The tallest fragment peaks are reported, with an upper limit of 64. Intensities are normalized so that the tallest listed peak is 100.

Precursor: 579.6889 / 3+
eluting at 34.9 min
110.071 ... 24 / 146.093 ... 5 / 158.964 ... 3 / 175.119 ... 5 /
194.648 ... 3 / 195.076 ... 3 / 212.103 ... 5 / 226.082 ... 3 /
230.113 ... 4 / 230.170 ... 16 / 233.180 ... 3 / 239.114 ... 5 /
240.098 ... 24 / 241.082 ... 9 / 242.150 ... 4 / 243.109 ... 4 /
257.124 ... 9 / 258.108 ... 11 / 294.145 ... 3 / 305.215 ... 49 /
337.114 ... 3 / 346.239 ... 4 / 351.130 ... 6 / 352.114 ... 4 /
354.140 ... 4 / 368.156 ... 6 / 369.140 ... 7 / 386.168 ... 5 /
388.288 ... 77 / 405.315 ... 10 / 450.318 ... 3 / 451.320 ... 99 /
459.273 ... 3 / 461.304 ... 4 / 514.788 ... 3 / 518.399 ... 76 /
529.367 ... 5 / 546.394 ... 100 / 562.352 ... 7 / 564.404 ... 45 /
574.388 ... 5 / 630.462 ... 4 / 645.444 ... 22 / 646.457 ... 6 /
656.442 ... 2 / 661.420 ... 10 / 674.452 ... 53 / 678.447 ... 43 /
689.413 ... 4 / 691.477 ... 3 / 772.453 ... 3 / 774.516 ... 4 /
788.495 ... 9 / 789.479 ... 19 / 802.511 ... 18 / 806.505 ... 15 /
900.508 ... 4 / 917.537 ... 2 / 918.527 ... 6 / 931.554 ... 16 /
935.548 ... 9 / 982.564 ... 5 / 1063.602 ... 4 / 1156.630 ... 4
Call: K(tmtpro)LQQEQNLK(tmtpro)
Conf.: probable, 85%
Next best: (tmtpro)-KLQQEQNLK(tmtpro) [unlikely, 10%]
Localization is not certain.
Chemical formula: C64[13C]14H135N17[15N]4O22
Calculated monoisotopic mass: 1736.0442 Da
Backbone bonds with an ion: 7 of 8
Taxon: Rattus norvegicus
Residues whose order the peaks leave open: K1-L2
Assigned peaks under the best match: b2 at 546.39; y1 at 451.32; a2 at 518.40; b3 at 674.45; cleaved tag at 305.22; y2 at 564.40; y3 at 678.45; internal QE-H2O at 240.10; y4-NH3 at 789.48; b4 at 802.51; b5 at 931.55; y4 at 806.51; internal QE at 258.11; y3-NH3 at 661.42; a1 at 405.32; internal QQ at 257.12; y4-H2O at 788.50; y5 at 935.55; a3 at 646.46; internal QQE-H2O at 368.16; y5-NH3 at 918.53; b2-NH3 at 529.37; internal QQE at 386.17; b7-NH3 at 1156.63; a4 at 774.52; internal LQ at 242.15; internal QN at 243.11; internal QE-CO at 230.11; y6 at 1063.60; y5-H2O^2 at 459.27; b3-H2O at 656.44; y5-H2O at 917.54

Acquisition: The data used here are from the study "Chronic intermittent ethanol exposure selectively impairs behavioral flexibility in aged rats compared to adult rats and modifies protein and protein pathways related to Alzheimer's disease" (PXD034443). The sample analysed here came from Rattus norvegicus. Sample details: material: hippocampus; time: young adult (8 weeks old at start); tmt mix: ethanol gavage and water gavage rats; fraction: 2. Digestion protease: trypsin. Instrument = Q Exactive HF.